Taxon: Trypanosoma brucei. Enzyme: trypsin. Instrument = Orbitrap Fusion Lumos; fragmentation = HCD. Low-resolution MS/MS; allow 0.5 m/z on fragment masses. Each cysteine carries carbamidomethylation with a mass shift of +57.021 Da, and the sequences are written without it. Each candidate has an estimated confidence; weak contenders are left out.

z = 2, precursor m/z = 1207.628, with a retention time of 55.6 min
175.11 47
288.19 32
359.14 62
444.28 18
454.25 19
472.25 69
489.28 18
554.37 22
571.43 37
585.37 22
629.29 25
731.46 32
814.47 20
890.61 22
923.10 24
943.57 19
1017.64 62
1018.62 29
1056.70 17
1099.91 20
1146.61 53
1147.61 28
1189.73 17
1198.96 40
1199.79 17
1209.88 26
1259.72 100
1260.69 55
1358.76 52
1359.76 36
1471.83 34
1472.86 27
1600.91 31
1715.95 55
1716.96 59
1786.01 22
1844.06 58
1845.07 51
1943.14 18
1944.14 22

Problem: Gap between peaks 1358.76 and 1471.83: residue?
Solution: For a gap of 113.07, the match is leucine or isoleucine (L/I), with residue mass 113.08.

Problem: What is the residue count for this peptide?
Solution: Its length is 22 residues.

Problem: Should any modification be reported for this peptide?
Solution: No, nothing to report.

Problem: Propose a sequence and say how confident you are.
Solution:
  TDAALVKDELVLEGNDLEQVSR (0.99)

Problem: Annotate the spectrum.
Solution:
1259.72  y11+
472.25  b5+
1017.64  y9+
359.14  b4+
1716.96  y15+ isotope
1844.06  y16+
1715.95  y15+
1260.69  y11+ isotope
1146.61  y10+
1358.76  y12+
1845.07  y16+ isotope
175.11  y1+
1198.96  precursor-H2O++
571.43  b6+
1359.76  y12+ isotope
1471.83  y13+
731.46  y6+
288.19  b3+
1600.91  y14+
1018.62  y9+ isotope
1147.61  y10+ isotope
1472.86  y13+ isotope
554.37  b6-NH3+
1944.14  y17+ isotope
1099.91  y20++
814.47  b8+
454.25  b5-H2O+
943.57  b9+
444.28  a5+
489.28  y4+
1943.14  y17+
1056.70  b10+

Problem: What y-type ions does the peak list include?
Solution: y1, y4, y6, y9, y10, y11, y12, y13, y14, y15, y16, y17 and y20.

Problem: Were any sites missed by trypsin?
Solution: missed=1; after K7.

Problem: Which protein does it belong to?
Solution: 60S ribosomal protein L9, putative (Tb10.70.7010, Q38CD0), residues 133 to 154; the same sequence is also encoded elsewhere (other genes: 1).

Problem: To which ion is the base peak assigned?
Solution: The peak at m/z 1259.72 belongs to y11+, i.e. the last 11 residues (LEGNDLEQVSR), charge 1+.